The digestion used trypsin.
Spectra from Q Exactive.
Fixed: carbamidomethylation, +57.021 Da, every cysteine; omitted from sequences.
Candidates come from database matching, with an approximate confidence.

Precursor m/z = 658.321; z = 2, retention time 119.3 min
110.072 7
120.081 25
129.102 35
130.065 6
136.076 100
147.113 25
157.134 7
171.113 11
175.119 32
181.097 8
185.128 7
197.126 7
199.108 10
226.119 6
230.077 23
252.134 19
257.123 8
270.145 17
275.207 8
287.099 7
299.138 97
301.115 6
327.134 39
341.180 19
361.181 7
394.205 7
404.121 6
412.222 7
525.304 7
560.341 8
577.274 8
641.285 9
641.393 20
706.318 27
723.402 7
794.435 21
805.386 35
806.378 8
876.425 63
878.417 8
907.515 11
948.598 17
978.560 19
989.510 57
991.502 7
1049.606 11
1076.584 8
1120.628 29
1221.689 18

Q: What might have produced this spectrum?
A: YYLAVECLER (prob. 99%)

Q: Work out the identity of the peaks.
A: 136.076 imm(Y), 157.134 internal LA-CO, 171.113 internal AV, 175.119 y1, 185.128 internal LA, 299.138 a2, 327.134 b2, 412.222 a3, 577.274 y4, 706.318 y5, 805.386 y6, 876.425 y7, 989.510 y8

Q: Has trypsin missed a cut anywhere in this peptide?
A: None.

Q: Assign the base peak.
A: Identity of m/z 136.076: imm(Y) - the immonium ion of tyrosine.

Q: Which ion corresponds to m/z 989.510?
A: Ion: y8. m/z: 989.510. Corresponds to the last 8 residues (LAVECLER), charge 1+.

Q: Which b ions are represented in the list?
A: b2.